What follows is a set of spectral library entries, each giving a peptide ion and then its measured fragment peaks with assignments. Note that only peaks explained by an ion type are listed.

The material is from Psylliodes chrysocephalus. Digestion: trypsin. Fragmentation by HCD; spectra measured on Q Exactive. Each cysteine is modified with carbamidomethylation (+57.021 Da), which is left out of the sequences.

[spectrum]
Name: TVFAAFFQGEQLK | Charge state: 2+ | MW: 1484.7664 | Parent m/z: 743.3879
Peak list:
- 120.081 / 78 = imm. F
- 129.102 / 26 = y1-H2O
- 130.087 / 13 = y1-NH3
- 147.113 / 26 = y1
- 173.128 / 100 = a2
- 187.072 / 7 = internal GE
- 191.118 / 14 = internal FA-CO
- 201.123 / 69 = b2
- 219.113 / 36 = internal FA
- 260.197 / 13 = y2
- 290.149 / 20 = internal FAA
- 348.192 / 27 = b3
- 388.254 / 11 = y3
- 401.215 / 6 = b4-H2O
- 419.229 / 12 = b4
- 472.256 / 12 = b5-H2O
- 574.319 / 26 = y5
- 702.372 / 14 = y6
- 849.447 / 39 = y7
- 996.521 / 41 = y8
- 1067.552 / 38 = y9
- 1138.588 / 24 = y10
- 1285.655 / 32 = y11
Chance of being right: 99%

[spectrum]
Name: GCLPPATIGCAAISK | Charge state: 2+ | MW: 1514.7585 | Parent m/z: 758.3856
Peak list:
- 129.102 / 4 = y1-H2O
- 130.086 / 2 = y1-NH3
- 147.113 / 3 = y1
- 183.149 / 2 = internal LP-CO
- 187.144 / 4 = internal TI-CO
- 190.064 / 2 = a2
- 195.112 / 1 = internal PP
- 201.124 / 1 = internal IS
- 211.144 / 1 = internal LP
- 215.139 / 4 = internal TI
- 216.135 / 1 = y2-H2O
- 218.059 / 30 = b2
- 234.145 / 8 = y2
- 266.150 / 2 = internal PPA
- 286.177 / 4 = internal ATI
- 331.143 / 7 = b3
- 347.229 / 2 = y3
- 428.194 / 2 = b4
- 480.281 / 1 = internal PPATI
- 535.784 / 2 = y11-H2O(2+)
- 544.792 / 7 = y11(2+)
- 584.314 / 4 = y12-H2O(2+)
- 593.319 / 100 = y12(2+)
- 596.286 / 1 = b6
- 697.335 / 1 = b7
- 706.353 / 6 = y7
- 819.442 / 3 = y8
- 920.488 / 4 = y9
- 991.526 / 2 = y10
- 1088.577 / 14 = y11
- 1167.616 / 1 = y12-H2O
- 1185.630 / 26 = y12
- 1298.713 / 1 = y13
Chance of being right: 99%